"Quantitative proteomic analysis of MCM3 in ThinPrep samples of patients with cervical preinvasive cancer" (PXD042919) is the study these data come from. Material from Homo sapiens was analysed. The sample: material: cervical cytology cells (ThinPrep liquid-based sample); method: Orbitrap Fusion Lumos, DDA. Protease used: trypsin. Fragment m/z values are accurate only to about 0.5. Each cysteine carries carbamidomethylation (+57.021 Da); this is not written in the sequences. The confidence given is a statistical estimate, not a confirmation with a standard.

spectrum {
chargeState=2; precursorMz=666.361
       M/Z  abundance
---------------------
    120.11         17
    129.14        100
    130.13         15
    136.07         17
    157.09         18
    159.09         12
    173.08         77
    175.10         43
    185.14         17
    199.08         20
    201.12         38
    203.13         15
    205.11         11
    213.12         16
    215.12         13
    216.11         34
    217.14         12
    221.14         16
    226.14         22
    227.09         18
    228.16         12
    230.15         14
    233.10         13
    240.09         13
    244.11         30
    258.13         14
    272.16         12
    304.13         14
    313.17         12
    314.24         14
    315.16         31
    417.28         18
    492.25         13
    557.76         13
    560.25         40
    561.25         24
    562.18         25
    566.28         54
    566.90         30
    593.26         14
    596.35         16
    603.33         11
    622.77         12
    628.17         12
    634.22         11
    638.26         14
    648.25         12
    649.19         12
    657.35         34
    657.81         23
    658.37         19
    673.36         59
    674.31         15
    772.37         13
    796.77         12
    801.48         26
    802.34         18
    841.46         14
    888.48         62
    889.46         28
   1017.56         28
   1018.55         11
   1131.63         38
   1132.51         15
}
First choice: SLNESKIE[+14.0157]IER (high)
PTMs: methylation on E8
Chemical formula: C56H98N16O21
Share of listed intensity explained: 46%
Backbone bonds with an ion: 9 of 10
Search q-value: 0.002
Protein: Desmoplakin (DSP, P15924)
Residues: 1695-1705
Species: Homo sapiens
Precursor neutral mass: 1330.707 Da
Peak assignments:
175.10 → y1 +R
304.13 → y2 +E
417.28 → y3 +I
560.25 → y4 +E[+14.0157]
673.36 → y5 +I
801.48 → y6 +K
888.48 → y7 +S
1017.56 → y8 +E
1131.63 → y9 +N
566.28 → y9(2+)
201.12 → b2 +SL
315.16 → b3 +N
772.37 → b7
157.09 → y1-H2O
173.08 → a2
657.35 → prec-H2O(2+)
674.31 → y5 M+1
889.46 → y7 M+1
1018.55 → y8 M+1
1132.51 → y9 M+1